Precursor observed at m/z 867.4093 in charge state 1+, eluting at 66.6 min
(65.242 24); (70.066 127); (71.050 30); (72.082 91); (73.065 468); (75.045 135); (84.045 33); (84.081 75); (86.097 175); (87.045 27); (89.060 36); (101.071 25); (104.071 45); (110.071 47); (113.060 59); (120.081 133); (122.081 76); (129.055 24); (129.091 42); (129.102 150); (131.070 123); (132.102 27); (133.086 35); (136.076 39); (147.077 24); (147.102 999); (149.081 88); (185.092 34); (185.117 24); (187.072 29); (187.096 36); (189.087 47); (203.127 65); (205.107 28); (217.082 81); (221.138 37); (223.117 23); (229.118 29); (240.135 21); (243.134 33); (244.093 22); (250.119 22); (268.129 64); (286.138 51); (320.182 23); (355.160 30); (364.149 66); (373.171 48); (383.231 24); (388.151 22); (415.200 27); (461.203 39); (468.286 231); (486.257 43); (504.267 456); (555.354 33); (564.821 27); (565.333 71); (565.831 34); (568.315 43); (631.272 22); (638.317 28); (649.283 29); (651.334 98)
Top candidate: TDFPSTSI (prob. 60%); or SEFPSTSI (prob. 35%)
The evidence is split between these peptides.
Measured neutral mass: 866.402 Da
Matched peaks for the leading candidate: 70.066 immonium P; 86.097 immonium L/I; 120.081 immonium F; 132.102 y1; 189.087 a2; 217.082 b2; 268.129 int. PST-H2O; 286.138 int. PST; 320.182 y3; 364.149 b3; 373.171 int. PSTS; 461.203 b4; 486.257 y5-H2O; 504.267 y5; 631.272 b6-H2O; 649.283 b6; 651.334 y6

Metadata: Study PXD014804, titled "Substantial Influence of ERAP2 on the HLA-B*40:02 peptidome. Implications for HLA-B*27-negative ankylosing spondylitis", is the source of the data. Source organism: Homo sapiens. Sample details: strain: HMy2.C1R transfected with HLA-B*40:02; material: B lymphoblastoid cells; extract: HLA class I-bound peptides (W6/32 immunoaffinity, acid elution). The peptides went into the measurement without being digested by a protease. Acquired on Q Exactive with HCD.